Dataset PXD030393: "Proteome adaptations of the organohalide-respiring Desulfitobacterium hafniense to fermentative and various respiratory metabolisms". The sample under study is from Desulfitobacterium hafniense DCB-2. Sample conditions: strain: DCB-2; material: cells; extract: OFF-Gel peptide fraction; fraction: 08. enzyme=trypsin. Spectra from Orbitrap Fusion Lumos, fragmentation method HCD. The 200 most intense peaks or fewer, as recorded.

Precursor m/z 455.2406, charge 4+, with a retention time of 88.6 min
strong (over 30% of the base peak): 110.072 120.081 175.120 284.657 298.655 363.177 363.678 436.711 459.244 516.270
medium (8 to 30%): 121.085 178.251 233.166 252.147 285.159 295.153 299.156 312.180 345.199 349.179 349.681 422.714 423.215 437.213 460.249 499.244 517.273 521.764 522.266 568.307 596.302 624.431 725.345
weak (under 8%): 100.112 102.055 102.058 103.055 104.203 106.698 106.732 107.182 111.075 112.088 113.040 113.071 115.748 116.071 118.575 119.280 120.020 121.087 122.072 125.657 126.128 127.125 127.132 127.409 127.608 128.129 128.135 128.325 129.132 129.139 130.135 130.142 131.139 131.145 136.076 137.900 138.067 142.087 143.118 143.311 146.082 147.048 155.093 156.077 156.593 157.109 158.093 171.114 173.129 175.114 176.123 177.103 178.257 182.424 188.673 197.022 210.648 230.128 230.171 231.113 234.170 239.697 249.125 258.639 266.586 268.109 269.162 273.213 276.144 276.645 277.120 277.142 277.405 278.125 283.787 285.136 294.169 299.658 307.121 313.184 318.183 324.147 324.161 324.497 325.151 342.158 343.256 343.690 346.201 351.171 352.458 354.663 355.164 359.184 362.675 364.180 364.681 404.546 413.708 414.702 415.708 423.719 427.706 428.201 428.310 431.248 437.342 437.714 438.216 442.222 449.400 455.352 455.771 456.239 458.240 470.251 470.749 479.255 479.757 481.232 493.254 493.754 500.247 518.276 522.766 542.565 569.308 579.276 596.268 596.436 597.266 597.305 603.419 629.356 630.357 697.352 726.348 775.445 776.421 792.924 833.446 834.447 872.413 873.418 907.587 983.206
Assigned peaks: 102.055 is immonium E, 110.072 is immonium H, 111.075 is immonium H M+1, 112.088 is immonium R-17, 120.081 is immonium F, 121.085 is immonium F M+1, 126.128 is reporter, 127.125 is reporter, 127.132 is reporter, 128.129 is reporter, 128.135 is reporter, 129.132 is reporter, 129.139 is reporter, 130.135 is reporter, 130.142 is reporter, 131.139 is reporter, 131.145 is reporter, 143.118 is int IG-28, 156.593 is y2(2+), 157.109 is y1-18, 158.093 is y1-17, 171.114 is int IG, 175.120 is y1, 176.123 is y1 M+1, 230.128 is y3(2+), 230.171 is cleaved tag, 249.125 is int EF-28, 258.639 is y4(2+), 277.120 is int EF, 285.136 is int FH, 294.169 is y2-18, 295.153 is y2-17, 298.655 is b3(2+), 299.156 is b3(2+) M+1, 299.658 is b3(2+) M+2, 312.180 is y2, 313.184 is y2 M+1, 318.183 is int FIG, 342.158 is int GFH, 345.199 is b1, 346.201 is b1 M+1, 354.663 is b4-17(2+), 355.164 is b4-17(2+) M+1, 363.177 is b4(2+), 363.678 is b4(2+) M+1, 364.180 is b4(2+) M+2, 364.681 is b4(2+) M+3, 427.706 is b5-18(2+), 428.201 is b5-17(2+), 431.248 is a2, 436.711 is b5(2+), 437.213 is b5(2+) M+1, 437.714 is b5(2+) M+2, 438.216 is b5(2+) M+3, 459.244 is b2, 460.249 is b2 M+1, 493.254 is b6(2+), 493.754 is b6(2+) M+1, 499.244 is y4-17, 500.247 is y4-17 M+1, 516.270 is y4, 517.273 is y4 M+1, 518.276 is y4 M+2, 521.764 is b7(2+), 522.266 is b7(2+) M+1, 522.766 is b7(2+) M+2, 568.307 is a3, 569.308 is a3 M+1, 579.276 is b3-17, 596.302 is b3, 597.305 is b3 M+1, 629.356 is y5, 630.357 is y5 M+1, 697.352 is a4, 725.345 is b4, 726.348 is b4 M+1, 776.421 is y6, 833.446 is y7, 834.447 is y7 M+1, 872.413 is b5, 873.418 is b5 M+1
Assignment: (tmt)-DNHEFIGFIGFHR
Reliability: 0.99
PTMs: a TMT 6/10/11-plex tag on the N-terminus
Chemical formula: C82[13C]4H121N22[15N]O21
Error: +6.6 ppm
Matched intensity: 71%
Bond coverage: 12 of 12
From protein: GCN5-related N-acetyltransferase (Dhaf_3943, B8FSG9)
Protein positions: 68-80
Protein's organism: Desulfitobacterium hafniense